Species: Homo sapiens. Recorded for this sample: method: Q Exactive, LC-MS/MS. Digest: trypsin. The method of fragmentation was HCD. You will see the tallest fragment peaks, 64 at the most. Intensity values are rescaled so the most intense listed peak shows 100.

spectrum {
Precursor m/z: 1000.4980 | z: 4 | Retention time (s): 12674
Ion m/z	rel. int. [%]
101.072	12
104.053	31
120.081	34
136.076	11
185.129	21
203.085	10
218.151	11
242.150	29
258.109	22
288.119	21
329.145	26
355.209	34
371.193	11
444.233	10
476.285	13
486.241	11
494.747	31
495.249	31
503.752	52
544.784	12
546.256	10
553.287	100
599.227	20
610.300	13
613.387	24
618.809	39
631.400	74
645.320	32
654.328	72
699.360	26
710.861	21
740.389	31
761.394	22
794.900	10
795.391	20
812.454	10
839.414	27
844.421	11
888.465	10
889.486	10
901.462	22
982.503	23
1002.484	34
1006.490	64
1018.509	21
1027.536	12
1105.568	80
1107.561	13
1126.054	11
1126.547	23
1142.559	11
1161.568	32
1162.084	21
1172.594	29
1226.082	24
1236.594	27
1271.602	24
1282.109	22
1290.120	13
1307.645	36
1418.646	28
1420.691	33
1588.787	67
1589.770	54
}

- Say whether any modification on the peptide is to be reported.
  The answer is yes: carbamidomethylation on C31.

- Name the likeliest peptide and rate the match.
  TDLRFQSSAVMALQEASEAYLVGLFEDTNLC(cam)AIHAK
Confidence in the match: secure

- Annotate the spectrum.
  101.072 is imm(Q), 104.053 is imm(M), 120.081 is imm(F), 136.076 is imm(Y), 185.129 is AL internal, 203.085 is MA internal, 218.151 is y2, 242.150 is LQ internal, 258.109 is QE internal, 288.119 is EAS internal, 329.145 is QEA internal, 355.209 is y3, 371.193 is LQE internal, 494.747 is b9-18^2, 495.249 is b9-18^2 M+1, 503.752 is b9^2, 553.287 is b10^2, 610.300 is b11-17^2, 618.809 is b11^2, 645.320 is b12-18^2, 654.328 is b12^2, 699.360 is y6, 710.861 is b13^2, 761.394 is b6, 794.900 is y14^2, 812.454 is y7, 839.414 is b15^2, 844.421 is y15^2, 982.503 is y17^2, 1006.490 is b9, 1018.509 is b19^2, 1027.536 is y9, 1105.568 is b10, 1126.054 is y20^2, 1126.547 is y20^2 M+1, 1142.559 is y10, 1161.568 is y21^2, 1226.082 is y22^2, 1236.594 is b11, 1271.602 is y11, 1290.120 is y23^2, 1307.645 is b12, 1418.646 is y12, 1420.691 is b26-17^2, 1588.787 is y14

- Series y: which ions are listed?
  y2, y3, y6, y7, y9, y10, y11, y12, y14, y15, y17, y20, y21, y22 and y23.

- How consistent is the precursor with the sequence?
  Against the calculated m/z of 1000.4961, the error is +1.9 ppm.

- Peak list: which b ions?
  b6, b9, b10, b11, b12, b13, b15 and b19.